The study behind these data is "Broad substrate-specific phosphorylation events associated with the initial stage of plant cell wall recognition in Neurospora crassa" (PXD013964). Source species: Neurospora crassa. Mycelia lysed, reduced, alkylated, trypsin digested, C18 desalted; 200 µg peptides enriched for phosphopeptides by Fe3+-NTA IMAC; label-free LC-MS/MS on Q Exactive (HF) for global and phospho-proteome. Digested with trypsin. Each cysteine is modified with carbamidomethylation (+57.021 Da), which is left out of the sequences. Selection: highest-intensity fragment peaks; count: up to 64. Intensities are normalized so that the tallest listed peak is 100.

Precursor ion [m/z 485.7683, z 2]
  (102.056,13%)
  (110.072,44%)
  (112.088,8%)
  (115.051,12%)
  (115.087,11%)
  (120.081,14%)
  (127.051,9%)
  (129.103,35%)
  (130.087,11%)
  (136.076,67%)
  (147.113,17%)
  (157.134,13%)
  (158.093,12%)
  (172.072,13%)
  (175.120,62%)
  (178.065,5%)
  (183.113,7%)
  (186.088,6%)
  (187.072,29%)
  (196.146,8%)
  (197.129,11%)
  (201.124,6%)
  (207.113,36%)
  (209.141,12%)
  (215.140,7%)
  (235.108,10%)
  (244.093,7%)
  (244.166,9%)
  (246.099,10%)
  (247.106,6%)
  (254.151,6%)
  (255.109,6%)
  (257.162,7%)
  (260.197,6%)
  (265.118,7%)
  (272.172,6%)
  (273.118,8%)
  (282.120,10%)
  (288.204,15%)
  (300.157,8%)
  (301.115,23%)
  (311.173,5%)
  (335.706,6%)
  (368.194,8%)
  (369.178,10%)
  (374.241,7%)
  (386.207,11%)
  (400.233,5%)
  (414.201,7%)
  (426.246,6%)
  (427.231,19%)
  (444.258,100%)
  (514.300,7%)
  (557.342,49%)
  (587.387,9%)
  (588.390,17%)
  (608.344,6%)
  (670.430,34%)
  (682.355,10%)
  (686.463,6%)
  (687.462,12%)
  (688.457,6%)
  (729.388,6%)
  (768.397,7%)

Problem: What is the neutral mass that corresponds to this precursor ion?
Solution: Using (m/z − 1.00728) × 2, the mass is 969.522 Da.

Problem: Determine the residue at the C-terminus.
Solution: Arginine, written R.

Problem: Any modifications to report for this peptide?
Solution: Reportable modification: yes; deamidation on Q4.

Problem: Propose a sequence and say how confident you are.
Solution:
1) GGGQ(+0.98)IIPTAR (0.99)

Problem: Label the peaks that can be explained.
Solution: {"112.088": "imm. R-NH3", "115.051": "b2+", "158.093": "y1-NH3+", "172.072": "b3+", "175.120": "y1+", "244.093": "GGQ(+0.98) internal", "273.118": "a4+", "300.157": "GQ(+0.98)I internal", "301.115": "b4+", "386.207": "a5+", "400.233": "y7++", "414.201": "b5+", "426.246": "y4-H2O+", "427.231": "y4-NH3+", "444.258": "y4+", "557.342": "y5+", "670.430": "y6+"}